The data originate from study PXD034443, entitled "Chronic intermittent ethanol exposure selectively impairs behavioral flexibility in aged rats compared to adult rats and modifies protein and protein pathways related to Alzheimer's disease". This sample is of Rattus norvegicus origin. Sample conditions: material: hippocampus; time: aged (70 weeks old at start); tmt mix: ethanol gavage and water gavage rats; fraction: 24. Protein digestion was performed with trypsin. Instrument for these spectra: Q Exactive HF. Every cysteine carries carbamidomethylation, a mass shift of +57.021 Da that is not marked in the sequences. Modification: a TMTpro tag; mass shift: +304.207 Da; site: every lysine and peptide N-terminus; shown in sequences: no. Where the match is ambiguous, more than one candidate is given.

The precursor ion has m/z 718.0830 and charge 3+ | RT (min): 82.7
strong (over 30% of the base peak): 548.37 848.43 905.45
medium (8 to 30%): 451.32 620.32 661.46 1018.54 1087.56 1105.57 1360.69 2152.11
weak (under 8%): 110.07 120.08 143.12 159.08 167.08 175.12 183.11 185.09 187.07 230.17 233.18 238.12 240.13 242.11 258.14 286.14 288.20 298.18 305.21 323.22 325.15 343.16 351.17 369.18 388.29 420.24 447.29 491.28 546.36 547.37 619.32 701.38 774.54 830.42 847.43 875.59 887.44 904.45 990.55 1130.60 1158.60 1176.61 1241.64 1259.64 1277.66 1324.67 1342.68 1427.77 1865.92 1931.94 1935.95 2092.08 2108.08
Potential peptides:
1. DAEVEGLSATTLLPK (confidence 99%)
Mods: only the fixed ones
Formula: C83[13C]14H164N18[15N]4O31
Calculated monoisotopic mass: 2151.2284 Da
Error: -0.6 ppm
Backbone bonds with an ion: 13 of 14
What each peak is: int SA at 159.08, int EG at 187.07, int GLS-H2O at 240.13, int GLS at 258.14, int VEG at 286.14, cleaved tag at 305.21, b1 at 420.24, y1 at 451.32, b2 at 491.28, y2 at 548.37, b3 at 620.32, y3 at 661.46, b4-H2O at 701.38, y4 at 774.54, b5-H2O at 830.42, b5 at 848.43, y5 at 875.59, b6-H2O at 887.44, b6 at 905.45, a7 at 990.55, b7 at 1018.54, b8-H2O at 1087.56, b8 at 1105.57, b9-H2O at 1158.60, b9 at 1176.61, b10-H2O at 1259.64, b10 at 1277.66, b11-H2O at 1360.69